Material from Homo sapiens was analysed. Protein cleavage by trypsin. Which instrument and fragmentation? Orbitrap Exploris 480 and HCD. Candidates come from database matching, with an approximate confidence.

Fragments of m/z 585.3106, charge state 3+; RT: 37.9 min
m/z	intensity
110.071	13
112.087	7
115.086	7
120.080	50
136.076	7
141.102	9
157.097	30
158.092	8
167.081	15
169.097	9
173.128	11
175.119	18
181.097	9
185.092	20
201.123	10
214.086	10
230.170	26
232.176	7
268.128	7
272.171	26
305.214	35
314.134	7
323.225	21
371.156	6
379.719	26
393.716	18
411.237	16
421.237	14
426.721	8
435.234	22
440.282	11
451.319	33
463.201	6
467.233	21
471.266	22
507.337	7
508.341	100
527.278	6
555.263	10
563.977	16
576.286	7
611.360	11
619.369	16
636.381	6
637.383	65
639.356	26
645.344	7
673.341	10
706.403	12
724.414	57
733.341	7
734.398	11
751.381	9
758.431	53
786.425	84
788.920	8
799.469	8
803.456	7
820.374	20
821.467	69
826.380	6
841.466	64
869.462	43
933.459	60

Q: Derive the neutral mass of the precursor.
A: Multiplying (m/z − 1.00728) by 3 gives a neutral mass of 1752.910 Da.

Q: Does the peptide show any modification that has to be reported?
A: Yes. Modification list: oxidation on M8 and a TMTpro tag on K13.

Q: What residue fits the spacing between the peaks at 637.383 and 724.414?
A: The gap equals 87.031 and corresponds to serine (S), which has a residue mass of 87.032.

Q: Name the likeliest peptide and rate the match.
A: {"LSNRPAFM[Oxidation]PSEGK[TMTpro]": "85%", "ISNRPAFM[Oxidation]PSEGK[TMTpro]": "15%"}
Mass alone cannot separate the I and L versions.

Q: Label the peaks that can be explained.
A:
112.09 → immonium R-NH3
120.08 → immonium F
141.10 → internal PA-CO
157.10 → internal PS-CO
167.08 → internal PS-H2O
169.10 → internal PA
173.13 → a2
185.09 → internal PS
201.12 → b2
305.21 → tag ion
314.13 → internal PSE
371.16 → internal PSEG
393.72 → b7++
411.24 → y5++
451.32 → y1
463.20 → internal PAFM[Oxidation]
467.23 → b8++
471.27 → b4
508.34 → y2
563.98 → precursor-CH4SO+++
611.36 → a6
619.37 → y3-H2O
637.38 → y3
639.36 → b6
706.40 → y4-H2O
724.41 → y4
758.43 → a7
786.43 → b7
803.46 → y5-H2O
821.47 → y5
869.46 → b8-CH4SO
933.46 → b8

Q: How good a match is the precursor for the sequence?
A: With a calculated m/z of 585.3124, the error comes to -3.1 ppm.